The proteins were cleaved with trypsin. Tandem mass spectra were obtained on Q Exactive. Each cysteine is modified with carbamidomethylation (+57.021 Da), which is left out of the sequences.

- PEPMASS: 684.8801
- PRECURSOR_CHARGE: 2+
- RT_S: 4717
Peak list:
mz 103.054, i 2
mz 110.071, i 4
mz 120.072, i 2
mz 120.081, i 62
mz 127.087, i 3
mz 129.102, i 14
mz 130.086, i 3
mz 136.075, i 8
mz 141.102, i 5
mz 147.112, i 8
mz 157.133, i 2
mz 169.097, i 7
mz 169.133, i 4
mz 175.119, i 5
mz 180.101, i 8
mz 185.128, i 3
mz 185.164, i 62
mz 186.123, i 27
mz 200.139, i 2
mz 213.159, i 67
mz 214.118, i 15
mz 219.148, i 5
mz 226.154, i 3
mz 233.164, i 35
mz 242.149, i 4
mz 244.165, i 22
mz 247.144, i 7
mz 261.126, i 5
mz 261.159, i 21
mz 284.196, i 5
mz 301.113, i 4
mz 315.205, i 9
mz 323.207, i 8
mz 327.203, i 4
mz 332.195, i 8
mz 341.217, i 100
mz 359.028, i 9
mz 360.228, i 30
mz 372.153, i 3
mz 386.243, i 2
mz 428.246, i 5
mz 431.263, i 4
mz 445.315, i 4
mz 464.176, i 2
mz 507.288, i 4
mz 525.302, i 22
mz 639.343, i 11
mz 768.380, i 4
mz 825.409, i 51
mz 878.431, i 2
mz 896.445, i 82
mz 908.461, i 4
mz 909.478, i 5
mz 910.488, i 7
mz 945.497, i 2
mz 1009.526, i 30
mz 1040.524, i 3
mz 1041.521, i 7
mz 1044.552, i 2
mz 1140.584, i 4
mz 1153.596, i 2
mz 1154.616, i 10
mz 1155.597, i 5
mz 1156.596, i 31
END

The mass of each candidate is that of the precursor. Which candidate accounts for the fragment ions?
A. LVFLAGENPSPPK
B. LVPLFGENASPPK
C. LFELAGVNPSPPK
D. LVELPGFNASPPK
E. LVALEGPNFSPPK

Select A (LVFLAGENPSPPK). Matched b and y ions by option: 13 for A, 6 for B, 7 for C, 6 for D and 7 for E.

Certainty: 0.99
Ion assignments: 147.112 [y1]; 244.165 [y2]; 341.217 [y3]; 428.246 [y4]; 525.302 [y5]; 639.343 [y6]; 768.380 [y7]; 825.409 [y8]; 896.445 [y9]; 1009.526 [y10]; 1156.596 [y11]; 213.159 [b2]; 360.228 [b3]; 129.102 [y1-18]; 130.086 [y1-17]; 226.154 [y2-18]; 323.207 [y3-18]; 507.288 [y5-18]; 878.431 [y9-18]; 185.164 [a2]; 157.133 [int. LA-28]; 185.128 [int. LA]; 219.148 [int. VF-28]; 233.164 [int. FL-28]; 242.149 [int. LAG]; 247.144 [int. VF]; 261.159 [int. FL]; 301.113 [int. GEN]; 332.195 [int. FLA]; 372.153 [int. AGEN]; 431.263 [int. VFLA]; 120.081 [imm F]